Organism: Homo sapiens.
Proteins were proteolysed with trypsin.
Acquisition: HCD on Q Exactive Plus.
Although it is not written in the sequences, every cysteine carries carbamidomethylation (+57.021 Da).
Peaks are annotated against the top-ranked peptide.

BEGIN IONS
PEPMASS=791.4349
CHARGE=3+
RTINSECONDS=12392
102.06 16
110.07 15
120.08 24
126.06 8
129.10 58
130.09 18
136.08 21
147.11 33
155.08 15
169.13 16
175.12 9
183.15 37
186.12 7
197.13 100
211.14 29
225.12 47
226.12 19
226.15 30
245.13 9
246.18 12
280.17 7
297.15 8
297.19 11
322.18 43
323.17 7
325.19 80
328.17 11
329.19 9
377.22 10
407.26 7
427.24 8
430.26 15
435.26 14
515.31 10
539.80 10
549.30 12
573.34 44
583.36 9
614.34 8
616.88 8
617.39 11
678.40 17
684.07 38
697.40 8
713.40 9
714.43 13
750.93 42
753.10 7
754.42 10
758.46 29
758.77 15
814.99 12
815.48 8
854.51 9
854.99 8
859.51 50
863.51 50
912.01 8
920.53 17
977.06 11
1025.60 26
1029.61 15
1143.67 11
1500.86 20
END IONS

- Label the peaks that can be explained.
  y(1)	147.11
y(2)	246.18
y(3)	377.22
y(5)	573.34
y(7)	758.46
y(8)	859.51
y(8)(2+)	430.26
y(10)	1029.61
y(10)(2+)	515.31
y(14)	1500.86
y(14)(2+)	750.93
y(16)(2+)	863.51
y(17)(2+)	920.53
y(18)(2+)	977.06
y(19)(2+)	1025.60
y(19)(3+)	684.07
y(1)-18	129.10
y(1)-17	130.09
y(16)-18(2+)	854.51
y(16)-17(2+)	854.99
y(17)-17(2+)	912.01
b(2)-98	225.12
b(3)-98	322.18
b(4)-98	435.26
b(5)-98	549.30
parent-98(3+)	758.77
int(PV-28)	169.13
int(LP-28)	183.15
int(GK)	186.12
int(PV)	197.13
int(LP)	211.14
int(PK)	226.15
int(PF)	245.13
int(PLN)	325.19
int(PVM)	328.17
int(PVMV)	427.24
int(PKPFL)	583.36
int(PKPFLN)	697.40
Imm-F	120.08

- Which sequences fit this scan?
    [Acetyl]-S[Phospho]LPLNPKPFLNGLTGKPVMVK (prob. 0.99)